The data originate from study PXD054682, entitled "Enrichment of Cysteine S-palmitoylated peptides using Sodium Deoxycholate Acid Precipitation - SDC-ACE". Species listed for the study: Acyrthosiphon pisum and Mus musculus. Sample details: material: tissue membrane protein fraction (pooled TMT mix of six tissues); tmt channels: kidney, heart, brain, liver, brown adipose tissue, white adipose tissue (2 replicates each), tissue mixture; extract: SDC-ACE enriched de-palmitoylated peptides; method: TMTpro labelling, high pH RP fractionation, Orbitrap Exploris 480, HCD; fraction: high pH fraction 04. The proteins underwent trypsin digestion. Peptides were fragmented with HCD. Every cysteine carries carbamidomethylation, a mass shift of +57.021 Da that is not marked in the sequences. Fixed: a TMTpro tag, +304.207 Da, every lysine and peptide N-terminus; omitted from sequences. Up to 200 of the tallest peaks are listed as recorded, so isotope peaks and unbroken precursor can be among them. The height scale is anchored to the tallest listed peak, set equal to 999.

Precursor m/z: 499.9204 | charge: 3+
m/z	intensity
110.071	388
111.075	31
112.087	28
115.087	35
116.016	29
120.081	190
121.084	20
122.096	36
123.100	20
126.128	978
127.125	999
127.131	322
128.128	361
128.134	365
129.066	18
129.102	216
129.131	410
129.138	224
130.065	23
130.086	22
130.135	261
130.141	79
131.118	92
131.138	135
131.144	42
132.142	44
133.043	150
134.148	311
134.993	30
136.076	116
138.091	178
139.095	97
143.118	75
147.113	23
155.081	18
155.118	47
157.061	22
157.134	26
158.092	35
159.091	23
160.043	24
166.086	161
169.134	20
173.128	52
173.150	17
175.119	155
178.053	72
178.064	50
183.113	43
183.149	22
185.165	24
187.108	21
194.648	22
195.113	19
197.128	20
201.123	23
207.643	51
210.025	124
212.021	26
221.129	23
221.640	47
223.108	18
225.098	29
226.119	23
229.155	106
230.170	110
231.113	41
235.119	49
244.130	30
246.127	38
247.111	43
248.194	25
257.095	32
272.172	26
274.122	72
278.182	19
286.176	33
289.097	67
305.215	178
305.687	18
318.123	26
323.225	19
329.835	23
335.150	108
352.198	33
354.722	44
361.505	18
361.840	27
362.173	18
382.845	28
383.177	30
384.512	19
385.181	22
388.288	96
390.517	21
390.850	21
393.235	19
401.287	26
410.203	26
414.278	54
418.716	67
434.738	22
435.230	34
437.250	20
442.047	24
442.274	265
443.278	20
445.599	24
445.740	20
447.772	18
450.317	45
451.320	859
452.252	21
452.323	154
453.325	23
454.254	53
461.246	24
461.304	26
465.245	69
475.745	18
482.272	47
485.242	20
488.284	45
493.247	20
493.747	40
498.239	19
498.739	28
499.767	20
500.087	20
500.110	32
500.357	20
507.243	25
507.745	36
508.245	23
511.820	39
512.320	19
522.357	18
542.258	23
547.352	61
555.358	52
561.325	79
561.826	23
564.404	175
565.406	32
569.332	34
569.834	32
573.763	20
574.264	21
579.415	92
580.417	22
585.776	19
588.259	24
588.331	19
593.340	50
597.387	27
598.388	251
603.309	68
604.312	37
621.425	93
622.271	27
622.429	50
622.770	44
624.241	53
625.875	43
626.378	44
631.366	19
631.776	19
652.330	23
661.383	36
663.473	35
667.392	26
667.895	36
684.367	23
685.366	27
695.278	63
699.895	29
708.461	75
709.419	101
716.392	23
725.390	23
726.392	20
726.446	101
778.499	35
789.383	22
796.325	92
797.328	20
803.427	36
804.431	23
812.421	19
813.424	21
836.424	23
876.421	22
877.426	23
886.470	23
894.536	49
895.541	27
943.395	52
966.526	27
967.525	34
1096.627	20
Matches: {"HIFTASSDCR": "firm, 99%"}
Mass error: +1.8 ppm | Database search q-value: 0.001 | Measured neutral mass: 1496.739 Da | Stretches of unproven order: S6-D8
Peak labels: reporter at 127.125, reporter at 126.128, reporter at 129.131, imm(H) at 110.071, reporter at 128.134, reporter at 128.128, reporter at 127.131, reporter at 134.148, b1 at 442.274, reporter at 130.135, reporter at 129.138, imm(F) at 120.081, cleaved tag at 305.215, y1 at 175.119, imm(C(cam)) at 133.043, reporter at 131.138, y2 at 335.150, y7 at 796.325, reporter at 130.141, y6 at 695.278, a1 at 414.278, y5 at 624.241, b2 at 555.358, y8 at 943.395, b1 2+ at 221.640, reporter at 132.142, reporter at 131.144, y1-NH3 at 158.092, imm(H) isotope at 111.075, imm(R-NH3) at 112.087, y2-NH3 at 318.123, imm(F) isotope at 121.084, b1 isotope at 443.278, y7 isotope at 797.328, b2 2+ at 278.182, b4-H2O 2+ at 393.235
Likely also present: M[+15.9949]AEHSHCSLGIK, 4+, precursor 499.27. Ions: y1 at 451.320, y2 at 564.404, y3 at 621.425, b3 at 652.330, b4 at 789.383, b5 at 876.421